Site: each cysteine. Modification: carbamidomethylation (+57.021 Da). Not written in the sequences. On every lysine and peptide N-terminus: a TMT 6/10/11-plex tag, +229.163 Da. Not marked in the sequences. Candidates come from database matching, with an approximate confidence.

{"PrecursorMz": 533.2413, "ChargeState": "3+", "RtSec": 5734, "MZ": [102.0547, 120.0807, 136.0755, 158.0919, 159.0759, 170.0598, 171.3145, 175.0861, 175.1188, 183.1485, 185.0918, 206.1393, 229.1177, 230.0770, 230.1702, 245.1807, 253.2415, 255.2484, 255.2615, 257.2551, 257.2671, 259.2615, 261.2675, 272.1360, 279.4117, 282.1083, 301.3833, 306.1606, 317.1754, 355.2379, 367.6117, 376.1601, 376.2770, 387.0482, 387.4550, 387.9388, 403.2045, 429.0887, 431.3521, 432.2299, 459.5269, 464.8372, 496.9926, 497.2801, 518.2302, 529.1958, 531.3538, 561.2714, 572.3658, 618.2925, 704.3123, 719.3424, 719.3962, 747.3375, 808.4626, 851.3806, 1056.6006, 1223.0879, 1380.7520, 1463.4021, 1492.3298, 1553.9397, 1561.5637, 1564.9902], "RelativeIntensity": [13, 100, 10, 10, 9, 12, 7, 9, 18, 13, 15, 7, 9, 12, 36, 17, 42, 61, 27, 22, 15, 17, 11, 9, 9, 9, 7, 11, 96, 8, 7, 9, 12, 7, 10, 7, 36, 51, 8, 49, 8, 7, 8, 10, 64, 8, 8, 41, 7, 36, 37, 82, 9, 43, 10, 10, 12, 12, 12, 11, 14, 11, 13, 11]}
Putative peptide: SDEGEFWDNNR, probability 99%
Modified residues: only the fixed ones
Molecular formula: C65[13C]4H97N18[15N]O25
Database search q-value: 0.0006
Protein match: Protein phosphatase 1 regulatory subunit 3G (A0A3Q2CMW1)
Observed mass: 1596.702 Da
Labelled peaks:
y1 175.1188
y3 403.2045
y4 518.2302
y5 704.3123
y6 851.3806
b2 432.2299
b3 561.2714
b4 618.2925
b5 747.3375
y1-17 158.0919
y2-17 272.1360
a5 719.3424
E immonium 102.0547
F immonium 120.0807
tag ion 230.1702

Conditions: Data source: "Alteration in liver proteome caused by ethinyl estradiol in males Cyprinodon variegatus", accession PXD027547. Biological source: Cyprinodon variegatus. The sample: run type: fraction series; material: liver; sex: male; TMT mix: 5 ethinyl estradiol 100 ng/L pools and 5 solvent control (DMSO) pools; time: 7 days exposure. The peptides result from digestion with trypsin. Instrument = LTQ Orbitrap Elite.